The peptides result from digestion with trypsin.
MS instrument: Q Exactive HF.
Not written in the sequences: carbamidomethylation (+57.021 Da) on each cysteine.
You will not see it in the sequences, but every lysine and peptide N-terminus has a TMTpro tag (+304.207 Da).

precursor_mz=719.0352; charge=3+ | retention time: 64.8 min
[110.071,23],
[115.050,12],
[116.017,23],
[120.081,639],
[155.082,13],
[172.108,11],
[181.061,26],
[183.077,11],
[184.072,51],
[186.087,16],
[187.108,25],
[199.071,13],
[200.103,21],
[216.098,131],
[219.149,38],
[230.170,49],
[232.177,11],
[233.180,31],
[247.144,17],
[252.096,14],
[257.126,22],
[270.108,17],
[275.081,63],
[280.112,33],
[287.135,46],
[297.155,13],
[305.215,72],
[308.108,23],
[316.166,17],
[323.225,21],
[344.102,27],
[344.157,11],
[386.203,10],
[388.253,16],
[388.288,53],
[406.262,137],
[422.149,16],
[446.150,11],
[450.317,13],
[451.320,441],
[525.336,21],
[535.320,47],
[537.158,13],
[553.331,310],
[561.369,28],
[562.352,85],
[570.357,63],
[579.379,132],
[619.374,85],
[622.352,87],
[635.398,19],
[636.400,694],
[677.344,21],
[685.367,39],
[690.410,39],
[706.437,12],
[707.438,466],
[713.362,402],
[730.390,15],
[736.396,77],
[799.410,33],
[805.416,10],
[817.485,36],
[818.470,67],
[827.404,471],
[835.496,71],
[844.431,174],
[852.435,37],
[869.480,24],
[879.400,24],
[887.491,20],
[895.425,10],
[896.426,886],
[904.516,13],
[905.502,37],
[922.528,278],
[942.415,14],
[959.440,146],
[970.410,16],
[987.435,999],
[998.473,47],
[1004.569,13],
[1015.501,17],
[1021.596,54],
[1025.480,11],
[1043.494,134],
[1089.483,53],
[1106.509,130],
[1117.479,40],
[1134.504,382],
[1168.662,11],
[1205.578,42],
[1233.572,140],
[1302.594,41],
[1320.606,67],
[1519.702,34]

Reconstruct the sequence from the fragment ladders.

The precursor sits at m/z 719.0352 with charge 3+, so the neutral mass is 2154.084 Da.

From the C-terminus, the y series, with water plus one proton (19.018) as its origin:
y1 451.320: +432.302 = K(+304.21)
y2 579.379: +128.059 = Q
y3 636.400: +57.021 = G
y4 707.438: +71.038 = A
y5 835.496: +128.058 = Q
y6 922.528: +87.032 = S
y7 1021.596: +99.068 = V
y8 1168.662: +147.066 = F
End of the y ladder to MH+: 986.43 = an unread stretch

b ladder (N-terminus first), start = proton (1.007):
b1 406.262: +405.255 = T with the terminal +304.21
b2 553.331: +147.069 = F
b3 713.362: +160.031 = C(+57.02)
b4 827.404: +114.042 = N
b5 987.435: +160.031 = C(+57.02)
b6 1134.504: +147.069 = F
b7 1233.572: +99.068 = V
b8 1320.606: +87.034 = S
b10 1519.702: +199.096 = a gap consistent with A + Q
From the last b ion up to MH+ less water: 617.38 = an unread stretch

The peptide comes out as TFCNCFVSQAGQK, calculated mass 2154.085 Da.

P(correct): 99%
Peak labels: immonium F at 120.081 | internal QA-CO at 172.108 | internal GQ at 186.087 | internal VS at 187.108 | internal QA at 200.103 | internal SQ at 216.098 | internal FV-CO at 219.149 | internal FV at 247.144 | internal QAG at 257.126 | internal CN at 275.081 | internal FC-CO at 280.112 | internal SQA at 287.135 | tag ion at 305.215 | internal FC at 308.108 | internal SQAG at 344.157 | internal VSQA at 386.203 | b1 at 406.262 | internal FCN at 422.149 | y1 at 451.320 | a2 at 525.336 | b2-H2O at 535.320 | b2 at 553.331 | y2-H2O at 561.369 | y2-NH3 at 562.352 | y2 at 579.379 | y3-NH3 at 619.374 | y3 at 636.400 | a3 at 685.367 | y4-NH3 at 690.410 | y4 at 707.438 | b3 at 713.362 | a4 at 799.410 | y5-NH3 at 818.470 | b4 at 827.404 | y5 at 835.496 | y6-H2O at 904.516 | y6-NH3 at 905.502 | y6 at 922.528 | a5 at 959.440 | b5-NH3 at 970.410 | b5 at 987.435 | y7-NH3 at 1004.569 | y7 at 1021.596 | a6 at 1106.509 | b6-NH3 at 1117.479 | b6 at 1134.504 | y8 at 1168.662 | a7 at 1205.578 | b7 at 1233.572 | b8-H2O at 1302.594 | b8 at 1320.606 | b10 at 1519.702